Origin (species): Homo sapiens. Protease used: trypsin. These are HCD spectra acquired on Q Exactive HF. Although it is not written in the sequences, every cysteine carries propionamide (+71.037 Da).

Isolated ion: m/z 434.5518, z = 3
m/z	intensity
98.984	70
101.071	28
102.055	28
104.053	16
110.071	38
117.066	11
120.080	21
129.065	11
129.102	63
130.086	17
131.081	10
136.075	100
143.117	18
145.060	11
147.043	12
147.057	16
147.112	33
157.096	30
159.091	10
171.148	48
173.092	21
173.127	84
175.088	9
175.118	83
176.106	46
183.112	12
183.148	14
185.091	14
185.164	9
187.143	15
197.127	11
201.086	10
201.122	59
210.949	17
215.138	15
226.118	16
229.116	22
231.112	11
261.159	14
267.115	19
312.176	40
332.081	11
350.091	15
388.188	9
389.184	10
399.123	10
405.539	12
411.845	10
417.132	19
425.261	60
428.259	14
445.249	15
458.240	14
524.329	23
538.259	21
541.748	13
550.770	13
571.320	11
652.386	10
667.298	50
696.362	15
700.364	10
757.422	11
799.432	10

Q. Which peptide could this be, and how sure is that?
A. SPQYCQVIHR
Est. probability: 99%

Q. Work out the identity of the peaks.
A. {"imm(Q)": 101.071, "imm(H)": 110.071, "imm(Y)": 136.075, "a2": 157.096, "y1": 175.118, "b2": 185.091, "y2": 312.176, "y9 3+": 405.539, "y3": 425.261, "y4": 524.329, "y8-NH3 2+": 550.770, "y5": 652.386}